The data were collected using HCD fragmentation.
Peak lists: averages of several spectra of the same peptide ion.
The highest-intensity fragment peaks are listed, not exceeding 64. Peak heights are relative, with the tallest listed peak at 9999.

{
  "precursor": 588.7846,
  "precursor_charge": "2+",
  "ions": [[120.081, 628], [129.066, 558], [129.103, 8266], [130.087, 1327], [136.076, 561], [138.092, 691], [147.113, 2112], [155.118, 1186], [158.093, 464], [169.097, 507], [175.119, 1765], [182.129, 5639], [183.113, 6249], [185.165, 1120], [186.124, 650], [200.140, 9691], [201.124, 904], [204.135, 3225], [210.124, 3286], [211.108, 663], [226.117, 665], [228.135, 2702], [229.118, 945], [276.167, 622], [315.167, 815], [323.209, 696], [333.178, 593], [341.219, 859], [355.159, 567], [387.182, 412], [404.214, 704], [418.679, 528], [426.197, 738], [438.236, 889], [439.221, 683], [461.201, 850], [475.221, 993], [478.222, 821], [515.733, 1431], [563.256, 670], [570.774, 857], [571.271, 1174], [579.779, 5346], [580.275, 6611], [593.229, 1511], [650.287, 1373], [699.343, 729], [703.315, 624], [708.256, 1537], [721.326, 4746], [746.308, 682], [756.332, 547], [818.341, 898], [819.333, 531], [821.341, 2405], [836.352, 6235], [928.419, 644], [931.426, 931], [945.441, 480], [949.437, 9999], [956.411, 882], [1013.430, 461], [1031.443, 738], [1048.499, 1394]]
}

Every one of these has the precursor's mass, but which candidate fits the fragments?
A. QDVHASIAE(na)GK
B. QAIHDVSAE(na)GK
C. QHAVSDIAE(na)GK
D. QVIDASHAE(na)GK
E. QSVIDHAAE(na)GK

Option D, QVIDASHAE(na)GK. b and y ions with a match: 6 for A, 6 for B, 6 for C, 15 for D and 7 for E.

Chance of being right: 99%
Labelled peaks: y1-H2O+ 129.103, y1-NH3+ 130.087, y1+ 147.113, y2-H2O+ 186.124, a2+ 200.140, internal ID-CO 201.124, y2+ 204.135, b2-H2O+ 210.124, b2-NH3+ 211.108, b2+ 228.135, internal ID 229.118, b3-H2O+ 323.209, b3+ 341.219, y3+ 355.159, internal IDAS 387.182, y8++ 418.679, y4+ 426.197, b4-H2O+ 438.236, b4-NH3+ 439.221, y9++ 475.221, b10++ 515.733, y5+ 563.256, parent-H2O++ 579.779, parent-NH3++ 580.275, y6+ 650.287, y7-H2O+ 703.315, y7+ 721.326, y8-H2O+ 818.341, y8-NH3+ 819.333, y8+ 836.352, y9-H2O+ 931.426, y9+ 949.437, b9-NH3+ 956.411, b10-NH3+ 1013.430, y10+ 1048.499